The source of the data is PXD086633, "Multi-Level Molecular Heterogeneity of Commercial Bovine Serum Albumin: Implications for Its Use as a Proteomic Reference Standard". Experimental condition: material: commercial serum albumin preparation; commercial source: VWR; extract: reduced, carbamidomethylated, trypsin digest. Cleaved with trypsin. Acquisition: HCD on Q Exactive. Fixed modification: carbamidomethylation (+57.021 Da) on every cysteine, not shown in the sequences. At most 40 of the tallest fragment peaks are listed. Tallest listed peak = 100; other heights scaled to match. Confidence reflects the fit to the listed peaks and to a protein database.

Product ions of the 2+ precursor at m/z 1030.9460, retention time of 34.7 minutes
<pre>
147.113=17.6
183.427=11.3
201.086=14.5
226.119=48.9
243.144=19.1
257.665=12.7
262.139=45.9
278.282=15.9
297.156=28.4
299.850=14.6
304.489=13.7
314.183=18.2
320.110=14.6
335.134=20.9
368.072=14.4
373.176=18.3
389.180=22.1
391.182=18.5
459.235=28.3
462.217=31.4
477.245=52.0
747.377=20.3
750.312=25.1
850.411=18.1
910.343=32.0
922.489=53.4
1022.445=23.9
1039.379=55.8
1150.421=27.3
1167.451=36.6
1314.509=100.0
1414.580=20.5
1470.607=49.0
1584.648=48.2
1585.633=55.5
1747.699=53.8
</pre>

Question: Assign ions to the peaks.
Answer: y1 +K 147.11, y2 +D 262.14, y3 +E 391.18, y4 +A 462.22, y6 +CQ 750.31, y7 +C 910.34, y8 +E 1039.38, y9 +Q 1167.45, y10 +F 1314.51, y12 +GV 1470.61, y13 +N 1584.65, y14 +Y 1747.70, b3 +ANK 314.18, b4 +Y 477.25, b7 +NGV 747.38, y3-H2O 373.18, y9-NH3 1150.42, b3-NH3 297.16, b4-H2O 459.24, p-NH3^2+ 1022.45, internal AE 201.09, internal NK 243.14, internal YNG 335.13

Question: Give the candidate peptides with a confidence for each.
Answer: ANKYNGVFQECCQAEDK (99%)

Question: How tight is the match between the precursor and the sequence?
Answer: The error is +2.3 ppm relative to the theoretical m/z of 1030.9437.

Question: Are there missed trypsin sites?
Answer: The count is 1, after K3.

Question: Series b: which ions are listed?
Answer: b3, b4 and b7.

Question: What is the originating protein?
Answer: Albumin (ALB, P02769), residues 181 to 197.